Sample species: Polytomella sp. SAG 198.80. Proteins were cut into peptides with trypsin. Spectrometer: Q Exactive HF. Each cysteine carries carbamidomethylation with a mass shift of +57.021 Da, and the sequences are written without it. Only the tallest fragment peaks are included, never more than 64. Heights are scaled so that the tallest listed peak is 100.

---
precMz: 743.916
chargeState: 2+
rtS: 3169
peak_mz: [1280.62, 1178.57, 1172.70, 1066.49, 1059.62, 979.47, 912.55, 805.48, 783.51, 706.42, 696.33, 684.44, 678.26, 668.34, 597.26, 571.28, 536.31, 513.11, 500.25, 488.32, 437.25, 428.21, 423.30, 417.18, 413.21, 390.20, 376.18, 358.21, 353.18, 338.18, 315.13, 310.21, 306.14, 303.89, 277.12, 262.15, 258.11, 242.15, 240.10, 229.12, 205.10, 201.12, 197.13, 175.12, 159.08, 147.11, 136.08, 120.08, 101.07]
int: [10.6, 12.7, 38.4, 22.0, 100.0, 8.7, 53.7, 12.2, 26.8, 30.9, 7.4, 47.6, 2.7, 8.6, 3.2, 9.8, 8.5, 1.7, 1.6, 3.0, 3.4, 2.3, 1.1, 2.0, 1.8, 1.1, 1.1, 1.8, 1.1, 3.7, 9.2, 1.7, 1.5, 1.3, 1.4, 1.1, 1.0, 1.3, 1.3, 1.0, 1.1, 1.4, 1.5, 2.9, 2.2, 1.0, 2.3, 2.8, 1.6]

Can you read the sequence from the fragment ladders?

Precursor m/z = 743.916, charge = 2+, neutral mass = 1485.817 Da.

Take water plus a proton (19.018) as the start and read the y series from the C-terminus:
y1 175.12: +156.10 = R
y2 262.15: +87.03 = S
y4 488.32: +226.17 = perhaps L/I + L/I
y6 684.44: +196.12 = a gap that could be P + V
y7 783.51: +99.07 = V
y8 912.55: +129.04 = E
y9 1059.62: +147.07 = F
y10 1172.70: +113.08 = L/I
Gap from the last y ion to MH+: 314.12 = a gap that could be Q + W

b-ion series, N-terminus onward, starting at 1.007 (a proton):
b 315.13: +314.12 = a gap that could be Q + W
b 428.21: +113.08 = L/I

Reading, N- to C-terminus: [gap 314.12]LFEV[gap 196.12][gap 226.17]SR (unresolved stretches are given as masses). L is written for L/I.

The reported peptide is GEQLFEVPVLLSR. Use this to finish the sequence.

- GEQ: calculated 314.123, observed 314.12
- PV: calculated 196.121, observed 196.12
- LL: calculated 226.168, observed 226.17
Calculated mass 1485.819 Da; observed 1485.817 Da.

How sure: very high
Assignments:
imm. Q	101.07
imm. F	120.08
y1+	175.12
internal VP	197.13
internal LS	201.12
internal EV	229.12
internal EQ-H2O	240.10
internal QL	242.15
internal EQ	258.11
y2+	262.15
internal FE	277.12
internal PVL	310.21
b3+	315.13
y3-NH3+	358.21
internal FEV	376.18
internal LFE	390.20
b4+	428.21
y4+	488.32
y6+	684.44
y7+	783.51
y8+	912.55
y9+	1059.62
y10+	1172.70